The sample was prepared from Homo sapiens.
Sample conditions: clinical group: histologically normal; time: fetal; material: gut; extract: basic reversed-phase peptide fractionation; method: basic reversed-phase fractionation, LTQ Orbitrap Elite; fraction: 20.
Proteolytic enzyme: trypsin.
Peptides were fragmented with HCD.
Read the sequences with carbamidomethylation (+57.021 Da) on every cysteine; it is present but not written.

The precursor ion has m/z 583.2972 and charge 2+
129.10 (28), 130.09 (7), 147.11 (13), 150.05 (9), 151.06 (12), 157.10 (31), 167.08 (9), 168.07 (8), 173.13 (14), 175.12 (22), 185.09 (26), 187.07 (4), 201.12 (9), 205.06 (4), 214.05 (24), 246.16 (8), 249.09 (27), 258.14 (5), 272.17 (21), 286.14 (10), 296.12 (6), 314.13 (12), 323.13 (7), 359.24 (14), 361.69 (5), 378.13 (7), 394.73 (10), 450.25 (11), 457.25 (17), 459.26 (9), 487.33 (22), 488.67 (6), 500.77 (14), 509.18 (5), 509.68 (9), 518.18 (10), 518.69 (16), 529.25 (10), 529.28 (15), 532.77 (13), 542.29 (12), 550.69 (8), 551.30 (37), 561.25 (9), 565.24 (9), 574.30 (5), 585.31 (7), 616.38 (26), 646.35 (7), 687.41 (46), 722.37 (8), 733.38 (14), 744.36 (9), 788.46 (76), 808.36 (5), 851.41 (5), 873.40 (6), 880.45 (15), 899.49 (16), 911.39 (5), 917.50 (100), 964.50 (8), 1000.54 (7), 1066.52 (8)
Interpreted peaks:
| m/z | ion |
|---|---|
| 175.12 | y(1) +R |
| 246.16 | y(2) +A |
| 359.24 | y(3) +L |
| 487.33 | y(4) +K |
| 616.38 | y(5) +E |
| 687.41 | y(6) +A |
| 788.46 | y(7) +T |
| 394.73 | y(7)++ |
| 917.50 | y(8) +E |
| 459.26 | y(8)++ |
| 532.77 | y(9)++ +M[Oxidation] |
| 249.09 | b(2) +TM[Oxidation] |
| 378.13 | b(3) +E |
| 899.49 | y(8)-H2O |
| 450.25 | y(8)-H2O++ |
| 1000.54 | y(9)-CH4SO |
| 500.77 | y(9)-CH4SO++ |
| 185.09 | b(2)-CH4SO |
| 314.13 | b(3)-CH4SO |
| 551.30 | precursor-CH4SO++ |
| 574.30 | precursor-H2O++ |
| 258.14 | internal-EK |
Likeliest peptide: TM[Oxidation]ETAEKLAR - very strong
Chemical formula: C47H84N14O18S | Monoisotopic mass: 1164.5809 Da | Share of listed intensity explained: 53% | Source protein: SURP and G-patch domain-containing protein 2 (SUGP2, Q8IX01) | Location: 784-793 | Taxon: Homo sapiens | Neutral mass: 1164.580 Da | Residues the ladder does not order: none